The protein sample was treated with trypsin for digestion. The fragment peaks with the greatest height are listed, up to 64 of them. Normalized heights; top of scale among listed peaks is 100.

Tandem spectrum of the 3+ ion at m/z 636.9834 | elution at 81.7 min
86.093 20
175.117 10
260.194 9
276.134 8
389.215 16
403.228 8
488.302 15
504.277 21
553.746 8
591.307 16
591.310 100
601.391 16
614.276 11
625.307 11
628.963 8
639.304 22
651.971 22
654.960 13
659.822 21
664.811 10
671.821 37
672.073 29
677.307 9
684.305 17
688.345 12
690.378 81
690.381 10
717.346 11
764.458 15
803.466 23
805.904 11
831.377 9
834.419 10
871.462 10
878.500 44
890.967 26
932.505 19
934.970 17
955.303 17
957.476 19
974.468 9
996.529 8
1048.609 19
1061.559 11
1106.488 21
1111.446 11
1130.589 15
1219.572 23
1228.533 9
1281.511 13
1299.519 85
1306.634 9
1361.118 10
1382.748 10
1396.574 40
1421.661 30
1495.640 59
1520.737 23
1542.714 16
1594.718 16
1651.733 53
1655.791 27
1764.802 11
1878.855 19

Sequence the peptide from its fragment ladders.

Precursor record: m/z 636.9834 | charge 3+ | neutral mass 1907.928 Da.

In the y series, reading runs from the C-terminus and begins at water plus a proton (19.018):
y1 175.117: +156.099 = R
y3 403.228: +228.111 = a gap, perhaps D + L/I, or E + V, or M + P
y4 504.277: +101.049 = T
y5 591.310: +87.033 = S
y6 690.378: +99.068 = V
y7 803.466: +113.088 = L/I
y8 932.505: +129.039 = E
y9 1061.559: +129.054 = E
y11 1306.634: +245.075 = a gap, perhaps M + N
y12 1421.661: +115.027 = D
y13 1520.737: +99.076 = V
From the final y ion to the full peptide (MH+): 388.20 = a gap, left open

We read the b series from the N-terminus, starting from a proton (1.007):
b2 276.134: +275.127 = a gap, perhaps F + Q, or K + M(+15.99)
b3 389.215: +113.081 = L/I
b? 717.346: +328.131 = a gap, left open
b? 1106.488: +389.142 = a gap, left open
b? 1219.572: +113.084 = L/I

Given the precursor mass, the b ion at 717.346 and the y ion at 1306.634 break bonds that are 114.04 apart: N
Given the precursor mass, the b ion at 717.346 and the y ion at 1061.559 break bonds that are 131.04 apart: M

Result: <275.127>LVDNMEELVST<228.111>R, incomplete where a mass is shown. I and L are not distinguished.

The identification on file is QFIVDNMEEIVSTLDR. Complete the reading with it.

275.127 = QF (calculated 275.127)
228.111 = LD (calculated 228.111)
The whole peptide comes to 1907.930 Da, against 1907.928 measured.

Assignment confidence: 0.99
Annotated peaks: imm(L/I) at 86.093 | y1 at 175.117 | b2 at 276.134 | b3 at 389.215 | y3 at 403.228 | y4 at 504.277 | y5 at 591.310 | y6 at 690.378 | b6 at 717.346 | y7 at 803.466 | b7-17 at 831.377 | y8 at 932.505 | y9 at 1061.559 | b9 at 1106.488 | b10 at 1219.572 | y11 at 1306.634 | y12 at 1421.661 | y13 at 1520.737